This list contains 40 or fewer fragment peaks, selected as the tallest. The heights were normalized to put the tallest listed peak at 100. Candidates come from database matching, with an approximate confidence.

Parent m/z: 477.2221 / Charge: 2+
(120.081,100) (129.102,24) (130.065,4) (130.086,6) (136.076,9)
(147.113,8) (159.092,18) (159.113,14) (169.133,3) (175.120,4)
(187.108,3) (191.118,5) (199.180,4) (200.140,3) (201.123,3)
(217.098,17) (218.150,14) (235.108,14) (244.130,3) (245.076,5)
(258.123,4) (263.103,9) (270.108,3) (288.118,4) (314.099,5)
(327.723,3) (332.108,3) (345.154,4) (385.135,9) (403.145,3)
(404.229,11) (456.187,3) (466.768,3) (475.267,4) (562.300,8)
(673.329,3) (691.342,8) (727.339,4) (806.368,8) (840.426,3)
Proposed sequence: FDESAWAK 99%
Elemental formula: C44H60N10O14; Calculated mass: 952.4290 Da; Explained intensity: 75%; Bonds covered: 7 of 7; Order not shown by the fragments: none
Peak annotations:
(120.081,100)(immonium F) (129.102,24)(y1-H2O) (130.065,4)(unassigned) (130.086,6)(y1-NH3) (136.076,9)(unassigned)
(147.113,8)(y1) (159.092,18)(immonium W) (159.113,14)(unassigned) (169.133,3)(unassigned) (175.120,4)(unassigned)
(187.108,3)(unassigned) (191.118,5)(unassigned) (199.180,4)(unassigned) (200.140,3)(y2-H2O) (201.123,3)(y2-NH3)
(217.098,17)(unassigned) (218.150,14)(y2) (235.108,14)(a2) (244.130,3)(unassigned) (245.076,5)(int DE)
(258.123,4)(int AW) (263.103,9)(b2) (270.108,3)(int ESA-H2O) (288.118,4)(int ESA) (314.099,5)(int DES-H2O)
(327.723,3)(unassigned) (332.108,3)(int DES) (345.154,4)(int SAW) (385.135,9)(unassigned) (403.145,3)(int DESA)
(404.229,11)(y3) (456.187,3)(unassigned) (466.768,3)(unassigned) (475.267,4)(y4) (562.300,8)(y5)
(673.329,3)(y6-H2O) (691.342,8)(y6) (727.339,4)(unassigned) (806.368,8)(y7) (840.426,3)(unassigned)

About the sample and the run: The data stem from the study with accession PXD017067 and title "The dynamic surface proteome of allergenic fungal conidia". Experimental condition: organism: Alternaria alternata; material: resting conidia. Protein cleavage by trypsin. What were the spectra measured on? Q Exactive.